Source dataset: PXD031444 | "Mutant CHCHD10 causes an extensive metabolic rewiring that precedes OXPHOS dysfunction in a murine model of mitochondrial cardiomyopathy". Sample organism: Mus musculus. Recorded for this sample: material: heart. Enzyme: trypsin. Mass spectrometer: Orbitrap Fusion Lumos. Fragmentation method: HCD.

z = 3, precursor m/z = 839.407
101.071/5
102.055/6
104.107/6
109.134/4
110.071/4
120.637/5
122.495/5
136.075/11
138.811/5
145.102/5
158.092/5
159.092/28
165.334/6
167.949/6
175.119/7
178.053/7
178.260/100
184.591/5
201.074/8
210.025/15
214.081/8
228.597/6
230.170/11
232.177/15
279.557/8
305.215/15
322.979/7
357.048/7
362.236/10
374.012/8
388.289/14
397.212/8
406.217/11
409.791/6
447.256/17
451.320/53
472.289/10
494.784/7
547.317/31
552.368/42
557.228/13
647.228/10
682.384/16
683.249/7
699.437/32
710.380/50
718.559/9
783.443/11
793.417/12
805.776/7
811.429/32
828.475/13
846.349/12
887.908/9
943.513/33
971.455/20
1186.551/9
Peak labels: 101.071 is imm Q; 102.055 is imm E; 136.075 is imm Y; 159.092 is imm W; 305.215 is intact tag; 362.236 is b1; 451.320 is y1; 472.289 is b3-H2O; 547.317 is b4; 552.368 is y2; 682.384 is a5; 699.437 is y3; 710.380 is b5; 793.417 is b6-H2O; 811.429 is b6; 828.475 is y4; 943.513 is y5; 971.455 is b7; 1186.551 is b9
Sequence: [TMTpro]-GAGGYTC[Carbamidomethyl]QSGSGWDEFTK[TMTpro] - 99%
Modifications: a TMTpro tag on the N-terminus, carbamidomethylation on C7 and a TMTpro tag on K18 | Explained intensity: 51% | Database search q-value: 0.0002 | Protein match: Desmoplakin (Dsp, E9Q557) | Residues: 180-197 | Organism: Mus musculus | Residues the ladder does not order: A2-G4, Q8-S9, G10-W13